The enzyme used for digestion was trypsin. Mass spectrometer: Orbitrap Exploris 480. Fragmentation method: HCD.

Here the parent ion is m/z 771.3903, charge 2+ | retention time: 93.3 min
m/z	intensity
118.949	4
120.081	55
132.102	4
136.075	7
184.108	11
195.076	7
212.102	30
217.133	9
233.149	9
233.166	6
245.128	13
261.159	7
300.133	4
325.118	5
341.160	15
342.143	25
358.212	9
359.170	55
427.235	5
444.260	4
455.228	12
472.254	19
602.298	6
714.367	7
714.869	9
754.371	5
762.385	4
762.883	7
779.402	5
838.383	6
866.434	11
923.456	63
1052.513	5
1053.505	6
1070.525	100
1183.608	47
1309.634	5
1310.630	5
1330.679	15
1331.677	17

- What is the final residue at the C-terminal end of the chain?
  That is leucine or isoleucine (L/I).

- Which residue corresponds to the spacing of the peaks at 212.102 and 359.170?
  The interval measures 147.068 and matches phenylalanine (F), residue mass 147.068.

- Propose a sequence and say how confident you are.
  NPFLFGSNRFETL - 99%

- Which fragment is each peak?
  120.08 -> F immonium, 132.10 -> y1, 184.11 -> a2, 195.08 -> b2-NH3, 212.10 -> b2, 217.13 -> internal-PF-CO, 233.15 -> y2, 233.17 -> internal-FL-CO, 245.13 -> internal-PF, 261.16 -> internal-FL, 341.16 -> b3-H2O, 342.14 -> b3-NH3, 358.21 -> internal-PFL, 359.17 -> b3, 444.26 -> a4, 455.23 -> b4-NH3, 472.25 -> b4, 602.30 -> b5-NH3, 714.37 -> y12++, 714.87 -> y12++ M+1, 762.39 -> p-H2O++, 762.88 -> p-H2O++ M+1, 779.40 -> y6, 866.43 -> y7, 923.46 -> y8, 1052.51 -> y9-H2O, 1053.51 -> y9-NH3, 1070.53 -> y9, 1183.61 -> y10, 1309.63 -> b11, 1310.63 -> b11 M+1, 1330.68 -> y11, 1331.68 -> y11 M+1

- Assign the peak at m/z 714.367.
  m/z 714.367 = y12++; the last 12 residues (PFLFGSNRFETL), charge 2+.

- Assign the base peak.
  For m/z 1070.525, the assignment is y9: the last 9 residues (FGSNRFETL), charge 1+.